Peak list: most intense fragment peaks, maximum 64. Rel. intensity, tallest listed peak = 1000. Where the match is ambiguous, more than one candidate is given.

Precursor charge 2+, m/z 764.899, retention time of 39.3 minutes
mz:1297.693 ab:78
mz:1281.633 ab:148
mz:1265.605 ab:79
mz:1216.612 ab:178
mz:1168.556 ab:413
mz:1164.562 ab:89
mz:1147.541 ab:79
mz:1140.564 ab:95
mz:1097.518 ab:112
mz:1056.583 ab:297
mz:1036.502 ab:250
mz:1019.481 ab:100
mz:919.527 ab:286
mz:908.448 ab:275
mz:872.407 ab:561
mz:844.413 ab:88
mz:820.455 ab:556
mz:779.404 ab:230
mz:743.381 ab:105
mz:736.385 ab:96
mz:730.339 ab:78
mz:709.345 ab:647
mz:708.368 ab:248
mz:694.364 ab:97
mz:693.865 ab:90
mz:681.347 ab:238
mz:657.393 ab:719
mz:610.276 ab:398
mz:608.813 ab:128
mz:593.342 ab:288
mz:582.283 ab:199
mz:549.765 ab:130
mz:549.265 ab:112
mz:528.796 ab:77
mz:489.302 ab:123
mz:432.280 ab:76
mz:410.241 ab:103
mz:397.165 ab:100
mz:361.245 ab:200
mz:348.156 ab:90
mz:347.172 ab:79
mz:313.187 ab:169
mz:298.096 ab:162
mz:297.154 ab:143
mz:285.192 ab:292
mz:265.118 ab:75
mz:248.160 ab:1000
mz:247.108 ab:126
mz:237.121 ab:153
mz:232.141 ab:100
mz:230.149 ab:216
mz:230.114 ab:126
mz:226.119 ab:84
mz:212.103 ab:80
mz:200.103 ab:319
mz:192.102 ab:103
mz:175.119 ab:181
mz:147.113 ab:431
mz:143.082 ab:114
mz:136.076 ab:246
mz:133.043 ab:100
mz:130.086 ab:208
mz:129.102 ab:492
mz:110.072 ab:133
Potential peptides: {"AAGLC(+57.02)HVYPAGAITK": "confident, 99%"}
Elemental formula: C68H109N19O19S
Monoisotopic mass: 1527.7868 Da
Share of listed intensity explained: 77%
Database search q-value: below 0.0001
Protein match: Dihydroorotase (pyrC, Q1D6L8)
Protein positions: 118-132
Taxon: Myxococcus xanthus
Measured neutral mass: 1527.783 Da
Order not fixed by the main ion series: P9-A10
Fragment assignments:
mz:1297.693 ab:78 (?)
mz:1281.633 ab:148 (b13)
mz:1265.605 ab:79 (?)
mz:1216.612 ab:178 (y11)
mz:1168.556 ab:413 (b12)
mz:1164.562 ab:89 (?)
mz:1147.541 ab:79 (?)
mz:1140.564 ab:95 (a12)
mz:1097.518 ab:112 (b11)
mz:1056.583 ab:297 (y10)
mz:1036.502 ab:250 (?)
mz:1019.481 ab:100 (?)
mz:919.527 ab:286 (y9)
mz:908.448 ab:275 (?)
mz:872.407 ab:561 (b8)
mz:844.413 ab:88 (a8)
mz:820.455 ab:556 (y8)
mz:779.404 ab:230 (?)
mz:743.381 ab:105 (?)
mz:736.385 ab:96 (?)
mz:730.339 ab:78 (?)
mz:709.345 ab:647 (b7)
mz:708.368 ab:248 (?)
mz:694.364 ab:97 (y13 2+ 13C)
mz:693.865 ab:90 (y13 2+)
mz:681.347 ab:238 (a7)
mz:657.393 ab:719 (y7)
mz:610.276 ab:398 (b6)
mz:608.813 ab:128 (y11 2+)
mz:593.342 ab:288 (?)
mz:582.283 ab:199 (a6)
mz:549.765 ab:130 (b11 2+ 13C)
mz:549.265 ab:112 (b11 2+)
mz:528.796 ab:77 (y10 2+)
mz:489.302 ab:123 (y5)
mz:432.280 ab:76 (y4)
mz:410.241 ab:103 (internal PAGAI)
mz:397.165 ab:100 (internal C(+57.02)HV)
mz:361.245 ab:200 (y3)
mz:348.156 ab:90 (?)
mz:347.172 ab:79 (?)
mz:313.187 ab:169 (b4)
mz:298.096 ab:162 (internal C(+57.02)H)
mz:297.154 ab:143 (internal PAGA)
mz:285.192 ab:292 (a4)
mz:265.118 ab:75 (?)
mz:248.160 ab:1000 (y2)
mz:247.108 ab:126 (?)
mz:237.121 ab:153 (?)
mz:232.141 ab:100 (?)
mz:230.149 ab:216 (y2-H2O)
mz:230.114 ab:126 (?)
mz:226.119 ab:84 (internal PAG)
mz:212.103 ab:80 (?)
mz:200.103 ab:319 (b3)
mz:192.102 ab:103 (?)
mz:175.119 ab:181 (?)
mz:147.113 ab:431 (y1)
mz:143.082 ab:114 (b2)
mz:136.076 ab:246 (Imm-Y)
mz:133.043 ab:100 (Imm-C(cam))
mz:130.086 ab:208 (y1-NH3)
mz:129.102 ab:492 (y1-H2O)
mz:110.072 ab:133 (Imm-H)

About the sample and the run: Source organism: Myxococcus xanthus DK 1622. Sample conditions: strain: DK1622 derivative. Proteolysis was carried out with trypsin. What were the spectra measured on? Q Exactive.